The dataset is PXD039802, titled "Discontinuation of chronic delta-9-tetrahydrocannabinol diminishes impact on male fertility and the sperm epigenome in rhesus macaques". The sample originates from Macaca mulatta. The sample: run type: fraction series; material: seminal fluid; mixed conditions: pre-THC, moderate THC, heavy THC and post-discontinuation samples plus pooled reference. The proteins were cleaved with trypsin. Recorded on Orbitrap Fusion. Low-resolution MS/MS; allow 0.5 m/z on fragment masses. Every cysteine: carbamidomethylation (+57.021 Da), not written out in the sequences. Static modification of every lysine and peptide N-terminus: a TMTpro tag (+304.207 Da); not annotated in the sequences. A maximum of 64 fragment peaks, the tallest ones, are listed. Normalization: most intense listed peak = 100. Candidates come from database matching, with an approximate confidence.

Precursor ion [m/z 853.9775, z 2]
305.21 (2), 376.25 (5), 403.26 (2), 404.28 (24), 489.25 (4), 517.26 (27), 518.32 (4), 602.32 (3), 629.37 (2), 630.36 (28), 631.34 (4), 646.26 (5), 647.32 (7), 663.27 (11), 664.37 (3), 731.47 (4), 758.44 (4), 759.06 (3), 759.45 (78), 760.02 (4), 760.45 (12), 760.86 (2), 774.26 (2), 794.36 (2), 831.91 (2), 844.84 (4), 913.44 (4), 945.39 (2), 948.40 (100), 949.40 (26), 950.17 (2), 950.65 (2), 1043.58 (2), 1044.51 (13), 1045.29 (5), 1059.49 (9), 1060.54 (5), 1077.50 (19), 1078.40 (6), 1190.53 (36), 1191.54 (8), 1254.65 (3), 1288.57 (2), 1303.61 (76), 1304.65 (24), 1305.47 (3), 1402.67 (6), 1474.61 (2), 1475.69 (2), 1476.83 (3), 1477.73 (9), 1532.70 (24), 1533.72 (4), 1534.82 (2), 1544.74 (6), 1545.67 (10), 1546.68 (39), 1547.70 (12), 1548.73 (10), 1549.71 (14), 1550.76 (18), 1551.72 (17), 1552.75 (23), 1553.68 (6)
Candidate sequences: {"VIIEPGMPLYDR": "99%"}
Modified residues: only the fixed ones; Elemental formula: C72[13C]7H128N16[15N]2O21S; Calculated monoisotopic mass: 1705.9398 Da; Precursor mass error: +0.4 ppm; Explained intensity: 70%; Bonds covered: 8 of 11; Precursor neutral mass: 1705.940 Da; Order taken from the database: P5-G6, P8-L9, Y10-D11
Annotation: a1 = 376.25 | b1 = 404.28 | a2 = 489.25 | b2 = 517.26 | b2 iso1 = 518.32 | a3 = 602.32 | b3 = 630.36 | b3 iso1 = 631.34 | y5-NH3 = 646.26 | y5 = 663.27 | y5 iso1 = 664.37 | a4 = 731.47 | b4 = 759.45 | y6 = 794.36 | prec-H2O^2+ = 844.84 | b6 = 913.44 | y8 = 948.40 | y8 iso1 = 949.40 | b7 = 1044.51 | y9-H2O = 1059.49 | y9-H2O iso1 = 1060.54 | y9 = 1077.50 | y9 iso1 = 1078.40 | y10 = 1190.53 | y10 iso1 = 1191.54 | b9 = 1254.65 | y11 = 1303.61 | y11 iso1 = 1304.65 | b11 = 1532.70 | b11 iso1 = 1533.72